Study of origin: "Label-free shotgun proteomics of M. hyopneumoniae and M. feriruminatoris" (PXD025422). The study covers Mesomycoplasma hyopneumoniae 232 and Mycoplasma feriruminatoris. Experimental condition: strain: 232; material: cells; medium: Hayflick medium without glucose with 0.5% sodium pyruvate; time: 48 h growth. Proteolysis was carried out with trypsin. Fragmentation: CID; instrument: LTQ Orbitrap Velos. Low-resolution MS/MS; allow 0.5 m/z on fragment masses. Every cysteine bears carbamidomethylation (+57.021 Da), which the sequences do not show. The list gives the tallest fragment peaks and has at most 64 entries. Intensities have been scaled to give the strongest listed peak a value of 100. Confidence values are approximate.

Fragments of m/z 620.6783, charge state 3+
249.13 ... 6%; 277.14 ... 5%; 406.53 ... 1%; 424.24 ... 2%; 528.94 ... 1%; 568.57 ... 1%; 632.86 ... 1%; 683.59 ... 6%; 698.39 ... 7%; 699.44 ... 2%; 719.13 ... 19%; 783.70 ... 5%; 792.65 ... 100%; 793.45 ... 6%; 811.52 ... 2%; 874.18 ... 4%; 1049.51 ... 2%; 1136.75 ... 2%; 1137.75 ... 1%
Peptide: LYFATKPEVISYSITK (prob. 0.99)
Mods: none
Elemental formula: C89H138N18O25
Monoisotopic mass: 1859.0081 Da
Mass error: +2.7 ppm
Explained intensity: 89%
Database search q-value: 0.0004
From protein: DUF1410 domain-containing protein (mhp446, Q600K9)
Protein positions: 1636-1651
Organism: Mesomycoplasma hyopneumoniae
Precursor neutral mass: 1859.013 Da
Assignments: 249.13: a(2); 277.14: b(2); 424.24: b(3); 683.59: y(12)^2+; 698.39: y(6); 699.44: y(6) 13C; 719.13: y(13)^2+; 792.65: y(14)^2+; 811.52: y(7); 874.18: y(15)^2+; 1049.51: b(9)